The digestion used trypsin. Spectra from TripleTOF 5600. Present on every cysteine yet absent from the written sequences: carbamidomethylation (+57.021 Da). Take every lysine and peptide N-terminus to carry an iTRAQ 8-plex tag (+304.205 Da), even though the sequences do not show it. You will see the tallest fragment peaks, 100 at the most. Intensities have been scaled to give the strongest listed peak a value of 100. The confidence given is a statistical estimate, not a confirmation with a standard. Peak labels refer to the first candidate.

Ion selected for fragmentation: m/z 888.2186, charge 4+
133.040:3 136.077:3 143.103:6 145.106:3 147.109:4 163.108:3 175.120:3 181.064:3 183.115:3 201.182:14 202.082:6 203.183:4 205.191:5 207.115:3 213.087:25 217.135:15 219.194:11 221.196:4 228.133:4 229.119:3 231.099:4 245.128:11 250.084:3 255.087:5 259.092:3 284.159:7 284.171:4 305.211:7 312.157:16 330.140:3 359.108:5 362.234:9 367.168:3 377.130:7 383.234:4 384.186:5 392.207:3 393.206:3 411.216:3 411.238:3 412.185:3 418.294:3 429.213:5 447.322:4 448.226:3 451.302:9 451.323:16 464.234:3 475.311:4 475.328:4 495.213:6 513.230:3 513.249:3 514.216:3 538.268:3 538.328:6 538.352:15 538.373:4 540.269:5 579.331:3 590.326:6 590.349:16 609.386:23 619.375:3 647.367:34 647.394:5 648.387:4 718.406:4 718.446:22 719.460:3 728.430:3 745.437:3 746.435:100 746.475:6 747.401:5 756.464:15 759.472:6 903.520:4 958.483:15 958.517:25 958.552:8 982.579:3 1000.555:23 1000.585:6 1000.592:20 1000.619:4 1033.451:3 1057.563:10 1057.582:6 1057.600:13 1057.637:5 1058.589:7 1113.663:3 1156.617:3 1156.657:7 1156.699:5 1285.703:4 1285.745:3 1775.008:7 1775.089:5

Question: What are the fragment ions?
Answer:
y1 +K 451.32
y2 +S 538.35
y3 +A 609.39
y4 +F 756.46
y5 +F 903.52
y6 +P 1000.59
y7 +L 1113.66
b1 +G 362.23
b2 +L 475.31
b3 +N[Deamidated] 590.35
b4 +G 647.37
b5 +V 746.44
b7 +PD 958.52
b8 +V 1057.58
b9 +V 1156.66
b10 +E 1285.70
y6-H2O 982.58
y15-H2O²⁺ 1000.56
b5-H2O 728.43
a2 447.32
a4 619.38
a5 718.45
SN internal 202.08
PD internal 213.09
PF-CO internal 217.14
VQ internal 228.13
LN[Deamidated] internal 229.12
TE internal 231.10
PF internal 245.13
VPD internal 312.16
QSN internal 330.14
VQSN internal 429.21
PDVVE internal 540.27
intact tag 305.21
b8 M+1 1058.59

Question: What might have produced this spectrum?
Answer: GLN[Deamidated]GVPDVVECSFVQSNVTELPFFASK (confidence 0.98)

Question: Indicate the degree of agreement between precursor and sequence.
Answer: Calculated m/z 888.2153 implies an error of +3.7 ppm.

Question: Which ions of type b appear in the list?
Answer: b1, b2, b3, b4, b5, b7, b8, b9 and b10.

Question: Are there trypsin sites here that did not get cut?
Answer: None present.